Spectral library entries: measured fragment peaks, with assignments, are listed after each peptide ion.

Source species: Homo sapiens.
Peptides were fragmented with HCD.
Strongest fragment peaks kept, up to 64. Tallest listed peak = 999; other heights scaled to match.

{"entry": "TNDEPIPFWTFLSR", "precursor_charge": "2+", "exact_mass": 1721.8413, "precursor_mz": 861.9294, "peak_list": [[120.0813,40,"imm(F)"],[158.0927,70,"y1-NH3"],[175.1194,43,"y1"],[183.1491,135,"int(PI-CO)"],[186.0874,135],[199.0709,76,"b2-NH3"],[211.1443,64,"int(PI)"],[216.0979,186,"b2"],[217.0820,48,"int(DE-CO)"],[229.1186,39],[242.1496,65],[245.0769,64,"int(DE)"],[258.1087,52],[286.1395,68],[299.1711,170],[314.0984,80,"b3-NH3"],[331.1248,318,"b3"],[342.1304,82,"int(DEP)"],[357.2506,154],[371.1932,55],[397.1351,40],[423.1877,48],[425.1301,57],[432.1688,60,"a4"],[441.1980,73],[443.1415,45,"b4-NH3"],[456.2768,40],[458.2985,163],[460.1672,125,"b4"],[522.3038,46,"y4"],[527.2790,69,"y8 2+"],[556.2723,54],[557.2192,39,"b5"],[571.3804,48],[623.3505,90,"y5"],[668.3604,48],[684.4670,83],[784.1070,57],[784.4398,40],[809.4289,94,"y6"],[897.4999,53],[897.8185,59],[898.1658,39],[925.6065,40],[926.6193,43],[956.4981,52,"y7"],[982.4999,41],[1053.5458,999,"y8"],[1069.5410,104],[1070.5306,67],[1166.6342,47,"y9"],[1166.7218,49],[1167.7737,65],[1176.1611,51],[1182.6172,44],[1183.6189,47],[1263.6882,691,"y10"],[1295.7917,100],[1392.7336,48,"y11"],[1393.7230,65],[1423.8444,64],[1424.8578,103],[1507.7734,70],[1508.7709,73]]}
Match confidence: very high

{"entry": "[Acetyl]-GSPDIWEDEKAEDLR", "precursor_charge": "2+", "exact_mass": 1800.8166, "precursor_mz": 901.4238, "peak_list": [[129.1030,49],[159.0927,21,"imm(W)"],[175.1202,113,"y1"],[213.0886,378,"int(PD)"],[266.1155,22,"b3-H2O"],[271.1796,15,"y2-NH3"],[284.0109,16],[288.0421,20],[288.2049,999,"y2"],[298.1768,82],[300.1204,66,"int(SPD)"],[313.0264,47],[326.1736,115,"int(PDI)"],[381.1433,314,"b4-H2O"],[385.2115,16],[399.1543,354,"b4"],[403.2326,65,"y3"],[405.4602,18],[413.2061,19,"int(SPDI)"],[466.2343,64],[484.2452,135,"a5"],[494.2283,40,"b5-H2O"],[512.2405,191,"b5"],[532.2781,76,"y4"],[603.3139,199,"y5"],[641.2953,38,"int(PDIWE)"],[645.8042,162,"y10 2+"],[688.2874,38],[698.3190,116,"b6"],[702.3506,131,"y11 2+"],[731.4110,148,"y6"],[756.3190,16],[757.3134,19],[775.7615,21],[799.3842,23,"y13-H2O 2+"],[799.8739,16,"y13-NH3 2+"],[808.3895,324,"y13 2+"],[851.9066,104,"y14 2+"],[859.3746,15],[860.4559,186,"y7"],[867.7436,36],[868.0823,70],[871.9232,21],[872.4162,35],[892.4197,107,"p-H2O 2+"],[895.4213,16],[958.4664,19],[975.4799,289,"y8"],[1003.4089,47],[1013.4538,16],[1079.5077,21],[1086.5195,53,"y9-H2O"],[1104.5254,409,"y9"],[1116.4933,44],[1157.5204,19],[1272.5847,18,"y10-H2O"],[1273.6062,46],[1290.6069,632,"y10"],[1328.5807,69],[1403.6846,56,"y11"],[1404.7050,16],[1514.6349,135,"b13"],[1518.7208,18,"y12"],[1615.7571,20,"y13"]]}
Match confidence: very high

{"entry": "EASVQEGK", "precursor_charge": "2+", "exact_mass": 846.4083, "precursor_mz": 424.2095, "peak_list": [[110.0713,118],[113.1072,41],[114.0912,16],[115.5559,15],[120.0805,44],[129.1021,345,"y1-H2O"],[130.0859,110,"y1-NH3"],[136.0755,48],[139.8998,17],[141.1019,73],[145.0962,24],[147.1027,22],[147.1123,233,"y1"],[155.0809,401],[159.1124,490],[170.8429,20],[171.1126,22],[173.0918,302,"a2"],[173.1278,37],[175.1185,136],[183.0761,217,"b2-H2O"],[186.1232,63,"y2-H2O"],[187.1067,157,"y2-NH3"],[201.0851,57,"b2"],[201.1223,34],[204.1165,27],[204.1338,475,"y2"],[215.1375,28],[222.1146,30,"y4-H2O 2+"],[240.0972,38,"int(QE-H2O)"],[252.0974,45],[255.4857,26],[258.1070,72,"int(QE)"],[263.1479,28],[270.1070,50,"b3-H2O"],[280.6544,62,"y5 2+"],[288.2032,39],[302.1955,40],[315.1649,491,"y3-H2O"],[323.1706,555],[331.0290,28],[333.1755,344,"y3"],[341.1799,198],[351.1655,171],[369.1743,58,"b4-H2O"],[379.2707,30],[443.2245,458,"y4-H2O"],[444.2071,999,"y4-NH3"],[461.2339,792,"y4"],[510.2521,37],[560.3037,337,"y5"],[629.3273,41,"y6-H2O"],[647.3344,908,"y6"],[718.3705,60,"y7"],[808.7185,41]]}
Match confidence: very high

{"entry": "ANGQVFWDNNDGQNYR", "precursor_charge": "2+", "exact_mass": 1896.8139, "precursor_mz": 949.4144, "peak_list": [[159.0923,40,"imm(W)"],[175.1195,125,"y1"],[186.0876,328,"b2"],[225.0983,33,"b3-H2O"],[240.1344,33],[242.1252,33],[243.1086,143,"b3"],[260.1358,70],[264.9603,30],[265.0948,47],[283.1050,55],[285.1553,118,"int(GQV)"],[300.1313,72,"int(NGQ)"],[336.1286,34],[337.1516,36],[338.1829,136,"y2"],[343.3096,30],[353.1565,188,"b4-H2O"],[354.1397,222,"b4-NH3"],[365.1468,50],[371.1682,189,"b4"],[375.2065,168],[382.1756,102],[399.2006,39,"int(NGQV)"],[407.2045,55],[408.1878,112],[409.1852,47],[425.2135,119],[435.1998,44,"y3-NH3"],[436.1822,58],[442.2371,42],[452.2247,290,"y3"],[453.2105,198,"b5-NH3"],[470.2358,158,"b5"],[496.9932,37],[503.1035,36],[544.0266,31],[555.2645,40],[568.8479,33],[572.2938,62],[583.2513,61],[589.2988,32],[600.2787,172,"b6-NH3"],[617.3063,65,"b6"],[637.3056,539,"y5"],[672.6342,35],[705.2178,40],[709.3476,53],[711.5152,39],[752.3262,181,"y6"],[866.3763,153,"y7"],[931.3992,47],[940.8998,58,"p-NH3 2+"],[980.4108,408,"y8"],[1095.4451,844,"y9"],[1264.5132,69],[1265.4890,41],[1281.5261,748,"y10"],[1411.5663,64,"y11-NH3"],[1428.5941,999,"y11"],[1430.6163,120],[1442.6022,48],[1527.6488,227,"y12"],[1528.6549,253,"y12 isotope"]]}
Match confidence: very high